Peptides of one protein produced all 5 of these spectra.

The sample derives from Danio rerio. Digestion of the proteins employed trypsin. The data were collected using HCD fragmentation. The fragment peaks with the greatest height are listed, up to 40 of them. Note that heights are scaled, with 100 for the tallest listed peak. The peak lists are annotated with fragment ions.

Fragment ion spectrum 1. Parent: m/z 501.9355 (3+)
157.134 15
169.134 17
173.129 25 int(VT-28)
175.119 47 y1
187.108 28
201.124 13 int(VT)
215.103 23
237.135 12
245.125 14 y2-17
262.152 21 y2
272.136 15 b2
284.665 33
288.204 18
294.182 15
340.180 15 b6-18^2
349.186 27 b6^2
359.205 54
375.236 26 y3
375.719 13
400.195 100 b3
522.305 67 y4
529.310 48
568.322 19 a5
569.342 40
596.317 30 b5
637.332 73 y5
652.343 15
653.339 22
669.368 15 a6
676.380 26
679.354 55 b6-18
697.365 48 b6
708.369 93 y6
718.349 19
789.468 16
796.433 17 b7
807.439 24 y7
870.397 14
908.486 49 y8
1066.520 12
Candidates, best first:
1. DRQPVTVADFISR	0.99

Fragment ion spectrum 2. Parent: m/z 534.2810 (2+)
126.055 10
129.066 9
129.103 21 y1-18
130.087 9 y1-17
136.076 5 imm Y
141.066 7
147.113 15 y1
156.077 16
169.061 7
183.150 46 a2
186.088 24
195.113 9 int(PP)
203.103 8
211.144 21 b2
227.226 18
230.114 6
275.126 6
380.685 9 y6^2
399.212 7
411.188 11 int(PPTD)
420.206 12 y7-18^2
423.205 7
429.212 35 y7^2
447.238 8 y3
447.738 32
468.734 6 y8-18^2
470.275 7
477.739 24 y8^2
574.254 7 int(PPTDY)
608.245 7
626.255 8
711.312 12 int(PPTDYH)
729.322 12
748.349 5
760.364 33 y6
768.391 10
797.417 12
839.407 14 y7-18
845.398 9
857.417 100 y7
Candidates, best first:
1. LPPPTDYHK	0.99

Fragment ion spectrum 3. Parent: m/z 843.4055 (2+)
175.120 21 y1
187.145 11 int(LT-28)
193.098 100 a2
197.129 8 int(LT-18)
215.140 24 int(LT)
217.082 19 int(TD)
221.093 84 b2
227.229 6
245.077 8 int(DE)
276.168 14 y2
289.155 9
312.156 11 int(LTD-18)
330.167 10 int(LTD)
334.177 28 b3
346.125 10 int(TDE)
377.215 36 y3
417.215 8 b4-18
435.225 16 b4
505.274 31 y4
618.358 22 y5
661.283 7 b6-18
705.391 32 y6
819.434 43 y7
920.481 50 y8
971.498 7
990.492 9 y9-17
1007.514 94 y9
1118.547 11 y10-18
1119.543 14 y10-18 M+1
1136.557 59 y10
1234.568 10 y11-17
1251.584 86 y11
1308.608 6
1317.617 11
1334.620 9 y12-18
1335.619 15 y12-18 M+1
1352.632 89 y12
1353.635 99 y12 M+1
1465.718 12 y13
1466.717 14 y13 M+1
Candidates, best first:
1. GYLTDESTNSLQTTR	0.99

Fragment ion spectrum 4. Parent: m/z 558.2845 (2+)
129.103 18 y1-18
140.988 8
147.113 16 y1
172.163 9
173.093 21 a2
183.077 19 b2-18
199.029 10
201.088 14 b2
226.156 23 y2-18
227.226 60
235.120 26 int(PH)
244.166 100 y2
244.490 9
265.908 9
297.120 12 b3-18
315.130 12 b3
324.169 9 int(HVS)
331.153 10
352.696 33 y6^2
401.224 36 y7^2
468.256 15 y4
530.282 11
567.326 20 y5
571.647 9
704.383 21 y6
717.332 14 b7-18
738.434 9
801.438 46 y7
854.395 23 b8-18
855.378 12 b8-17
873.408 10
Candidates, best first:
1. EANPHVSHPK	0.99

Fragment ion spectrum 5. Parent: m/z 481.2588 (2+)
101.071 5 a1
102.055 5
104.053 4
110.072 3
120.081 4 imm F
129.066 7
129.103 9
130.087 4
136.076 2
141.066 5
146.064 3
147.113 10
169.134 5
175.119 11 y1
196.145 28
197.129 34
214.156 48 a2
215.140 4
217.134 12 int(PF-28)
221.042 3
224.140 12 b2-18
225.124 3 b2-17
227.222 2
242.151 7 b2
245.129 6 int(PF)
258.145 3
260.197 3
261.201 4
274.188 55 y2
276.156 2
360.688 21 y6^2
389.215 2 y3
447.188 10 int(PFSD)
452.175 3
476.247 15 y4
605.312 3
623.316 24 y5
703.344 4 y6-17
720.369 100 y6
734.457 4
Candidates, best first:
1. QLPFSDVR	0.99

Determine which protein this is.
Fragile X mental retardation syndrome-related protein 2 (fxr2, Q6NY99).

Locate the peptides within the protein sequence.
QLPFSDVR (41-48), LPPPTDYHK (49-57), GYLTDESTNSLQTTR (416-430), DRQPVTVADFISR (606-618), EANPHVSHPK (631-640).

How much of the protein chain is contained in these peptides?
In residues: 55 of 676, or 8%.